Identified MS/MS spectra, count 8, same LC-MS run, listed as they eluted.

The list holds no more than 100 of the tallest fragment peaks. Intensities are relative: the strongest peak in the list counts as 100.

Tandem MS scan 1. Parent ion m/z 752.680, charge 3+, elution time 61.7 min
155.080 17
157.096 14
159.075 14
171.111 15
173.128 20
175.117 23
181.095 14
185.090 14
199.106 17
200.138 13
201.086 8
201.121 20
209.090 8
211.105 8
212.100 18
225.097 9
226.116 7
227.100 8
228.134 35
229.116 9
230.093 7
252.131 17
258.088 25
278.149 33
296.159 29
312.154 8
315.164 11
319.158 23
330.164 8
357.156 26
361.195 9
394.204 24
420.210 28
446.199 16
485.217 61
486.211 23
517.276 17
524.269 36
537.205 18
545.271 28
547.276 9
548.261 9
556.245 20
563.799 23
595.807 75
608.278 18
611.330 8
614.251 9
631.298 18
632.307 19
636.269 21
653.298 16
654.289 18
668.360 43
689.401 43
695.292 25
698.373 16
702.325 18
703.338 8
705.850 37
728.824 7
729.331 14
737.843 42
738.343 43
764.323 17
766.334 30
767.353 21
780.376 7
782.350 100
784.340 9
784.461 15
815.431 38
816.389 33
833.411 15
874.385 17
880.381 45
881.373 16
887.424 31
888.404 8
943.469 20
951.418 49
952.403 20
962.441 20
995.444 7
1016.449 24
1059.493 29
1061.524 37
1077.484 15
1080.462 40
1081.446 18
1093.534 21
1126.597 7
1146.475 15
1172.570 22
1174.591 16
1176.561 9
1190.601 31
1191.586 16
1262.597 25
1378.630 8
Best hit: EPAPC[Carbamidomethyl]VQPPTVEANAM[Oxidation]QTGDK (confidence 0.99)
Assigned peaks: {"a2": 199.106, "b2-H2O": 209.090, "b2": 227.100, "PPT-H2O internal": 278.149, "PPT internal": 296.159, "TVE-H2O internal": 312.154, "y3": 319.158, "TVE internal": 330.164, "PC[Carbamidomethyl]V internal": 357.156, "y4": 420.210, "PC[Carbamidomethyl]VQ internal": 485.217, "PPTVE internal": 524.269, "b5-H2O": 537.205, "y5": 548.261, "y6-CH4SO": 631.298, "b6-H2O": 636.269, "b6": 654.289, "y6": 695.292, "y14-H2O^2": 728.824, "y14-NH3^2": 729.331, "y14^2": 737.843, "y14^2+i": 738.343, "b7-H2O": 764.323, "y7": 766.334, "b7": 782.350, "y8": 880.381, "y9": 951.418, "b10-H2O": 1059.493, "b10": 1077.484, "y10": 1080.462, "b11": 1176.561}

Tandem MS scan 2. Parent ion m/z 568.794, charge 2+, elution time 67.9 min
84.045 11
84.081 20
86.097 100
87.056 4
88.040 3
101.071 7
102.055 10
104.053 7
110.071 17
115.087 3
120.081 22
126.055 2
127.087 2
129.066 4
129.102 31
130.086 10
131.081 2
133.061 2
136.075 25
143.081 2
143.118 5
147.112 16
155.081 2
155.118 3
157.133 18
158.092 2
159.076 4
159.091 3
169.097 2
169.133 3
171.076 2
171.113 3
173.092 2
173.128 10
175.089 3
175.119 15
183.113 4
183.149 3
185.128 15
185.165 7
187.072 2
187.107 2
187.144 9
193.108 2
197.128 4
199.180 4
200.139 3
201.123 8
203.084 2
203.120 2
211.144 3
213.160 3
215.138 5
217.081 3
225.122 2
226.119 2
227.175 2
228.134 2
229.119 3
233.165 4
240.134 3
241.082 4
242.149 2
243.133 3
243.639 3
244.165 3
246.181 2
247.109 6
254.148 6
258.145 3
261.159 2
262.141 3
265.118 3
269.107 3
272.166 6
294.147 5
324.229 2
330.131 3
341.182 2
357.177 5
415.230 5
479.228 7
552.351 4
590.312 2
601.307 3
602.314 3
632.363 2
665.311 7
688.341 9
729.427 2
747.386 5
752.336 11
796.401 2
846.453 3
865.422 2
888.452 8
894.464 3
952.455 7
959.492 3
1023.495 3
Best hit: IASLSWGQM[Oxidation]K (confidence 0.99)
Assigned peaks: {"imm(Q-NH3)": 84.045, "imm(K-NH3)": 84.081, "imm(L/I)": 86.097, "imm(Q)": 101.071, "imm(M)": 104.053, "y1-H2O": 129.102, "y1-NH3": 130.086, "y1": 147.112, "a2": 157.133, "imm(W)": 159.091, "b2": 185.128, "a3": 244.165, "b3-H2O": 254.148, "y2": 294.147, "y4-CH4SO": 415.230, "y4": 479.228, "y5-CH4SO": 601.307, "y5": 665.311, "y6-CH4SO": 688.341, "y6": 752.336, "y7": 865.422, "y8-CH4SO": 888.452, "y8": 952.455, "y9-CH4SO": 959.492, "y9": 1023.495}

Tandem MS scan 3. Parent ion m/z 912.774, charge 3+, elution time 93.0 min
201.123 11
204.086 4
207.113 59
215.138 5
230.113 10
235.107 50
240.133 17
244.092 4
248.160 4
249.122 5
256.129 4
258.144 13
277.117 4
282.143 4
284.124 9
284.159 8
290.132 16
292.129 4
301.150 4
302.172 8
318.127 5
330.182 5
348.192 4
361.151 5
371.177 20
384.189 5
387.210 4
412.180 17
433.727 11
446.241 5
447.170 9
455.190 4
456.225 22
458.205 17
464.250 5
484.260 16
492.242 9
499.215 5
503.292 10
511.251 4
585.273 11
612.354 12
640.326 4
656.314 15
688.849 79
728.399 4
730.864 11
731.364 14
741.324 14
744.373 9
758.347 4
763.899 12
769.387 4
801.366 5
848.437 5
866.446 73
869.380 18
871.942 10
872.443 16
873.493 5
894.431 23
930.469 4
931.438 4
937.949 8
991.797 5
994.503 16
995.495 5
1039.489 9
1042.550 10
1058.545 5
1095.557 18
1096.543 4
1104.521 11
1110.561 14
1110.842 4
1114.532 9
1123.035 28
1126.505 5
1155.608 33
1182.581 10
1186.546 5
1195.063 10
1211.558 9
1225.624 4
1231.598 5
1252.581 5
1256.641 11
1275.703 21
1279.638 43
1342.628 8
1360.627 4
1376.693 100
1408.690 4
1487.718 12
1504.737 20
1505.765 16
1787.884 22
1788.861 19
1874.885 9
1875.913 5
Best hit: SFLGSPAAMSPADQPPSTQPLAEGSHR (confidence 0.99)
Assigned peaks: {"a2": 207.113, "TQ internal": 230.113, "b2": 235.107, "PAA internal": 240.133, "DQ internal": 244.092, "SPA internal": 256.129, "LGS internal": 258.144, "PPS internal": 282.143, "PAD internal": 284.124, "b3-H2O": 330.182, "b3": 348.192, "AAMS internal": 361.151, "b4-H2O": 387.210, "PADQ internal": 412.180, "y8^2": 433.727, "y4": 456.225, "PAAMS internal": 458.205, "a5": 464.250, "b5": 492.242, "PPSTQ internal": 511.251, "y5": 585.273, "y12^2": 640.326, "y6": 656.314, "y13^2": 688.849, "b8": 731.364, "y14-NH3^2": 744.373, "y7": 769.387, "y8-H2O": 848.437, "y8": 866.446, "y17^2": 894.431, "b10-H2O": 931.438, "y18^2": 937.949, "y9": 994.503, "y10": 1095.557, "y22-NH3^2": 1114.532, "y22^2": 1123.035, "y11": 1182.581, "y24-NH3^2": 1186.546, "y24^2": 1195.063, "y12": 1279.638, "b14-H2O": 1342.628, "b14": 1360.627, "y13": 1376.693, "y14-NH3": 1487.718, "y14": 1504.737, "y17": 1787.884, "y18": 1874.885}

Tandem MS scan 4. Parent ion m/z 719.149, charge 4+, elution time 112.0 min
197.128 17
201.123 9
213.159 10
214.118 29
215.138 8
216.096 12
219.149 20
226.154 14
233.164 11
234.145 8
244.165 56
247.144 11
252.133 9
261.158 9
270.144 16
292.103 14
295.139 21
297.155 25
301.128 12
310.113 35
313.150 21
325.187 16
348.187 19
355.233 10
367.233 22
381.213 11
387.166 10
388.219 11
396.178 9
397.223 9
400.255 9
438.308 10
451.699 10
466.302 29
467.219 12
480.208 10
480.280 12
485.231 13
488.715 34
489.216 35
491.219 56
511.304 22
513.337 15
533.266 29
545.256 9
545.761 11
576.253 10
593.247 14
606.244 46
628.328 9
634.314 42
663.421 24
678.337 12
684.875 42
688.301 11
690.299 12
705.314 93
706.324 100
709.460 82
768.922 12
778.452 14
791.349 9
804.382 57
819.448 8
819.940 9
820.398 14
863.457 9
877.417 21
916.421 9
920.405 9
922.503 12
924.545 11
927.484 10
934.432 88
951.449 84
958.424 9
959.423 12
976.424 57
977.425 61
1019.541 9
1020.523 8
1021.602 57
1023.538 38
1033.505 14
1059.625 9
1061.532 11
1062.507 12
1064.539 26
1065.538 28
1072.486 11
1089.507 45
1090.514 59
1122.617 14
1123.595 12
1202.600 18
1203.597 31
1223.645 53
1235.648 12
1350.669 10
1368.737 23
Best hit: GDHPWIPKPVQIPATSQPSQPVLGVPK (confidence 0.99)
Assigned peaks: {"y2-H2O": 226.154, "y2": 244.165, "PAT-H2O internal": 252.133, "PAT internal": 270.144, "b3-H2O": 292.103, "SQP-H2O internal": 295.139, "b3": 310.113, "SQP internal": 313.150, "PVQ internal": 325.187, "y7^2": 355.233, "PVLG internal": 367.233, "PWI internal": 397.223, "y4": 400.255, "PVLGV internal": 466.302, "PATSQ internal": 485.231, "y10^2": 511.304, "y5": 513.337, "b5": 593.247, "b11^2": 628.328, "PKPVQI internal": 663.421, "a6": 678.337, "b12^2": 684.875, "b6": 706.324, "y7": 709.460, "b14^2": 768.922, "b15^2": 819.448, "y9": 924.545, "y10": 1021.602, "b12": 1368.737}
Further peaks fit a co-eluting peptide: GQIEEAGWSYVGGWTGQGGSK, 3+, precursor 718.67. Ions: y2 234.145, y4 348.187, y6 533.266, y7 634.314, y8 820.398, y9 877.417, y10 934.432, b9 958.424, y11 1033.505

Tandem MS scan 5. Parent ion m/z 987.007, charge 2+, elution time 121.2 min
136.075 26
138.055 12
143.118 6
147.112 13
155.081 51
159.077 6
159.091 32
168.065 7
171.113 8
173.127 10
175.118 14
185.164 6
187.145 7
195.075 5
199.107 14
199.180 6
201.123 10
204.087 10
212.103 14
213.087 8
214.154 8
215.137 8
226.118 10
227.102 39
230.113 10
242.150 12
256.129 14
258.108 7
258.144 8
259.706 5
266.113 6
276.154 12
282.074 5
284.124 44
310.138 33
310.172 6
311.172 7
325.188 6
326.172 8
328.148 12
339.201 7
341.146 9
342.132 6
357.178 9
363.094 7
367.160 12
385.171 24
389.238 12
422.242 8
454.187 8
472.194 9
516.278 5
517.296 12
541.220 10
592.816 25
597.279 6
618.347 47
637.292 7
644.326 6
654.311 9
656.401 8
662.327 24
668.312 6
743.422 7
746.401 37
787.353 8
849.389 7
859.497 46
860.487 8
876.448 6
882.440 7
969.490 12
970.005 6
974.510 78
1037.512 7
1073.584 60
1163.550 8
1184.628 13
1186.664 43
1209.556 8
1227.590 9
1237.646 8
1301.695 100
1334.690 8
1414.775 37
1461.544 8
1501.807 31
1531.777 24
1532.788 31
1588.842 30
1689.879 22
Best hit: GPETSSLDLVDIQTQLEK (confidence 0.99)
Assigned peaks: {"y1": 147.112, "b2": 155.081, "SL-CO internal": 173.127, "PE-CO internal": 199.107, "SL internal": 201.123, "QT-H2O internal": 212.103, "IQ-CO internal": 214.154, "PE internal": 227.102, "QT internal": 230.113, "IQ internal": 242.150, "a3": 256.129, "y2-H2O": 258.144, "b3-H2O": 266.113, "y2": 276.154, "b3": 284.124, "PET-H2O internal": 310.138, "PET internal": 328.148, "a4": 357.178, "b4-H2O": 367.160, "b4": 385.171, "y3": 389.238, "b5-H2O": 454.187, "y4": 517.296, "b6-H2O": 541.220, "y5": 618.347, "b7-H2O": 654.311, "y6": 746.401, "b8": 787.353, "y7": 859.497, "y8": 974.510, "y9": 1073.584, "y10": 1186.664, "y11": 1301.695, "y12": 1414.775, "y13": 1501.807, "y14": 1588.842, "y15": 1689.879}

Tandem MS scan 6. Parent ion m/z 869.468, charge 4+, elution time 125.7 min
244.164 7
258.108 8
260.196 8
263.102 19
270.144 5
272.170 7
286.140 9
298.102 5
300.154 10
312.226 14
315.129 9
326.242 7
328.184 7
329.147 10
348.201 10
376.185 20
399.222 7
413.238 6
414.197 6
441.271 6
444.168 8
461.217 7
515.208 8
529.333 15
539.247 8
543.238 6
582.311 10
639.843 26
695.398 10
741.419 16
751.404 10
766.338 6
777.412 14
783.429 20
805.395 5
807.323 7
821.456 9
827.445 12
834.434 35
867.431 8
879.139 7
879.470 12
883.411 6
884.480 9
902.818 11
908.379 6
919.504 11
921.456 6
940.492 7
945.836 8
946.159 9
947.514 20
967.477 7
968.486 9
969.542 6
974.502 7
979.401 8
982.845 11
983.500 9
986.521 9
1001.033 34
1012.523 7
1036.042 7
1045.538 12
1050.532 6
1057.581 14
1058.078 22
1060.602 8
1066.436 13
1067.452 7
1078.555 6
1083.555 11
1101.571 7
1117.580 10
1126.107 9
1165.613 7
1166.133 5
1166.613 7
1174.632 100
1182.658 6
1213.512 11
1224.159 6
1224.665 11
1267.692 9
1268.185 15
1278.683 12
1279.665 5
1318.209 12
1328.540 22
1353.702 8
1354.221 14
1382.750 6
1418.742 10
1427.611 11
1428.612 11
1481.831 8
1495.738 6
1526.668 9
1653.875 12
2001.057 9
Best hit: IIVDAQEATSVPHIYAIGDVAEGRPELTPTAIK (confidence 0.99)
Assigned peaks: {"AEG internal": 258.108, "y2": 260.196, "PTA internal": 270.144, "VDA internal": 286.140, "VAE internal": 300.154, "DAQ internal": 315.129, "b3": 326.242, "IVD internal": 328.184, "AQE internal": 329.147, "PHI internal": 348.201, "IVDA internal": 399.222, "LTPT internal": 413.238, "VDAQ internal": 414.197, "b4": 441.271, "y5": 529.333, "y14^2": 741.419, "b7-H2O": 751.404, "y22^3": 783.429, "y16^2": 827.445, "y25^3": 879.139, "y25^3+i": 879.470, "y26^3": 902.818, "y18^2": 919.504, "y27^3": 945.836, "b28^3": 982.845, "y19^2": 1001.033, "y30^3": 1050.532, "y20^2": 1057.581, "y20^2+i": 1058.078, "y31^3": 1083.555, "y21-NH3^2": 1117.580, "y21^2": 1126.107, "y22-H2O^2": 1165.613, "y22-NH3^2": 1166.133, "y22^2": 1174.632, "y23^2": 1224.159, "y23^2+i": 1224.665, "y24^2": 1267.692, "y24^2+i": 1268.185, "y25^2": 1318.209, "y13": 1382.750, "y14": 1481.831, "y16": 1653.875, "y19": 2001.057}
Further peaks fit a co-eluting peptide: DFIYVSQDPKDQLLLGPTYATPK, 3+, precursor 870.46. Ions: y2 244.164, b2 263.102, b3 376.185, b4 539.247, y7 777.412, y8 834.434, y9 947.514, y10 1060.602

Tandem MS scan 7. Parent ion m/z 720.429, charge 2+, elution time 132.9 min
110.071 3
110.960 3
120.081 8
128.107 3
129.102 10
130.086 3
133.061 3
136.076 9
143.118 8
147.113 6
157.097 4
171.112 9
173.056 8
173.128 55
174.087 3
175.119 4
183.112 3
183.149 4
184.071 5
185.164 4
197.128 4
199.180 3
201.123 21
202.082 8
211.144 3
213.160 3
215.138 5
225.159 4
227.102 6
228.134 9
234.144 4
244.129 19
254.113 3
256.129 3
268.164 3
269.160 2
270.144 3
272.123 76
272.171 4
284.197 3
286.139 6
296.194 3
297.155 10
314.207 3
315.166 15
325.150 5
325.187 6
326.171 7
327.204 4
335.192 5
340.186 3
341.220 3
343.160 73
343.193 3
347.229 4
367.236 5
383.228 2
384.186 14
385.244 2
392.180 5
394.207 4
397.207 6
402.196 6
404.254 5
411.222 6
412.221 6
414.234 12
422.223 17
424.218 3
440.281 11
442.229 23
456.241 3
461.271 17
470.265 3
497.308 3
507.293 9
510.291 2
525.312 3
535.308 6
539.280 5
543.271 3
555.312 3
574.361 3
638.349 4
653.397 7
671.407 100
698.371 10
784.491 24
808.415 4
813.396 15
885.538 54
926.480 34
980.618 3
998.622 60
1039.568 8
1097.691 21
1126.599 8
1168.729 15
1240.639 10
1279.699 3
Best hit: DGVAVITLPLGGSIK (confidence 0.99)
Assigned peaks: {"y1-H2O": 129.102, "y1-NH3": 130.086, "VA-CO internal": 143.118, "y1": 147.113, "GV internal": 157.097, "VA internal": 171.112, "b2": 173.056, "LP-CO internal": 183.149, "GGS-H2O internal": 184.071, "VI-CO internal": 185.164, "IT-H2O internal": 197.128, "GGS internal": 202.082, "LP internal": 211.144, "VI internal": 213.160, "IT internal": 215.138, "GVA internal": 228.134, "a3": 244.129, "b3-H2O": 254.113, "PLG internal": 268.164, "b3": 272.123, "AVI internal": 284.197, "VIT-H2O internal": 296.194, "VIT internal": 314.207, "b4-H2O": 325.150, "PLGG internal": 325.187, "y7-H2O^2": 327.204, "b4": 343.160, "y3": 347.229, "AVIT internal": 385.244, "y4": 404.254, "PLGGS internal": 412.221, "a5": 414.234, "b5-H2O": 424.218, "b5": 442.229, "y5": 461.271, "b6": 555.312, "y6": 574.361, "b7-H2O": 638.349, "y7-H2O": 653.397, "y7": 671.407, "y8": 784.491, "y9": 885.538, "y10-H2O": 980.618, "y10": 998.622, "y11": 1097.691, "y12": 1168.729}
Further peaks fit a co-eluting peptide: SINSILDYISTSK, 2+, precursor 720.88. Ions: b2 201.123, y2 234.144, b3 315.166, y3 335.192, b4 402.196, y4 422.223, y5 535.308, y6 698.371, y7 813.396, y8 926.480, y9 1039.568, y10 1126.599, y11 1240.639

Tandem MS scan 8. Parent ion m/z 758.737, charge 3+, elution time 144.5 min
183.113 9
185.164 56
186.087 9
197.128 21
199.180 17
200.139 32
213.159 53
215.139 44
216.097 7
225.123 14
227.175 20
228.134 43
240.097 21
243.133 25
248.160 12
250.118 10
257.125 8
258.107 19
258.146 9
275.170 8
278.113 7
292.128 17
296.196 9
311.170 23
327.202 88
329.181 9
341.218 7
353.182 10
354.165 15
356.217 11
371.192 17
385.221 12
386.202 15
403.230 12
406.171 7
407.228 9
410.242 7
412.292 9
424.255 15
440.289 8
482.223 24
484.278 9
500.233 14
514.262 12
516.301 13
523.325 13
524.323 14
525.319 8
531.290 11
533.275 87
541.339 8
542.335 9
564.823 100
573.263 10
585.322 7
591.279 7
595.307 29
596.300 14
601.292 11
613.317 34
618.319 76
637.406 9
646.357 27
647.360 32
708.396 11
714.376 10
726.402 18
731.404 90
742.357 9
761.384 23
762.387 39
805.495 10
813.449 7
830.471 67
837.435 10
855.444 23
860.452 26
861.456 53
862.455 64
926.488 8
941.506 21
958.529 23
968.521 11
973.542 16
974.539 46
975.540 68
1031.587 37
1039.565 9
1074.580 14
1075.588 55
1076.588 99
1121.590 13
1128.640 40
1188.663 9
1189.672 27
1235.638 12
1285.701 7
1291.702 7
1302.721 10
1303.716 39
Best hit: EIEQLIELANYQVLSQQQK (confidence 0.99)
Assigned peaks: {"a2": 215.139, "b2-H2O": 225.123, "b2": 243.133, "y2-NH3": 258.146, "y2": 275.170, "LSQ-H2O internal": 311.170, "LSQ internal": 329.181, "QVL internal": 341.218, "IEQ-H2O internal": 353.182, "b3-H2O": 354.165, "LIE internal": 356.217, "IEQ internal": 371.192, "y3-H2O": 385.221, "y3-NH3": 386.202, "y3": 403.230, "NYQ internal": 406.171, "y7-NH3^2": 407.228, "b4-H2O": 482.223, "IEQL internal": 484.278, "b4": 500.233, "y4-NH3": 514.262, "y4": 531.290, "a5": 585.322, "b5-H2O": 595.307, "y5-NH3": 601.292, "b5": 613.317, "y5": 618.319, "b6-H2O": 708.396, "y6-NH3": 714.376, "b6": 726.402, "y6": 731.404, "y7-NH3": 813.449, "y7": 830.471, "b7-H2O": 837.435, "b7": 855.444, "y8-NH3": 941.506, "y8": 958.529, "b8": 968.521, "b9": 1039.565, "y9": 1121.590, "y10": 1235.638}

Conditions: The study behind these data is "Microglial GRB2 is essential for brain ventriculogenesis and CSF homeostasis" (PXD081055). The sample material stems from Mus musculus. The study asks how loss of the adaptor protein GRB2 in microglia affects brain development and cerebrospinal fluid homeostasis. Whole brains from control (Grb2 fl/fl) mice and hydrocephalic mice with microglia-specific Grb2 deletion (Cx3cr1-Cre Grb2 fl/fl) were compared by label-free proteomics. The sample: material: whole brain; genotype: wild type (Grb2 fl/fl control). Protease used: trypsin. Which instrument and fragmentation? Q Exactive Plus and HCD.